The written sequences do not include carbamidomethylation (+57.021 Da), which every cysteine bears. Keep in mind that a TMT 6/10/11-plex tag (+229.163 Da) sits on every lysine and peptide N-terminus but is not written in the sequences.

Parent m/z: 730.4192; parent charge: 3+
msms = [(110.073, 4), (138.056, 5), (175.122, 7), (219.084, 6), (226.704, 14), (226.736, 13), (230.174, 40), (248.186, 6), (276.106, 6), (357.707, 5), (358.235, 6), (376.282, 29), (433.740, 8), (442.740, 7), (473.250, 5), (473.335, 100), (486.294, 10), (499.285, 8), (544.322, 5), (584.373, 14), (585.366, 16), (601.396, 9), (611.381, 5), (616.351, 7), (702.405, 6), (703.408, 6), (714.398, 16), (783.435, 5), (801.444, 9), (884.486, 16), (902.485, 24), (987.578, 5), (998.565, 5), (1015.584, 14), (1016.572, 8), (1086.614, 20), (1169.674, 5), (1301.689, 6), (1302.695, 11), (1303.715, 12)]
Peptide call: QQVESTLAM[+15.9949]QNLQPK - very high
Modifications: oxidation on M9 | Precursor mass error: +19.6 ppm | Bond coverage: 10 of 14 | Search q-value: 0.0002 | Residues whose order the peaks leave open: E4-S5, M9-L12
Fragment ions:
376.28,y1
473.34,y2
601.40,y3
358.24,b1
486.29,b2
585.37,b3
801.44,b5
902.49,b6
1015.58,b7
1086.61,b8
584.37,y3-NH3
783.44,b5-H2O
884.49,b6-H2O
987.58,a7
219.08,int. AM[+15.9949]
276.11,int. M[+15.9949]Q
230.17,cleaved tag
1016.57,b7 M+1

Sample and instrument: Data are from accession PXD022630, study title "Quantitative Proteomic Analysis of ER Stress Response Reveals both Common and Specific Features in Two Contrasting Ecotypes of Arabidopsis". Species: Arabidopsis thaliana. Recorded for this sample: material: whole seedlings. Proteolysis was carried out with trypsin. Instrument: Q Exactive, HCD.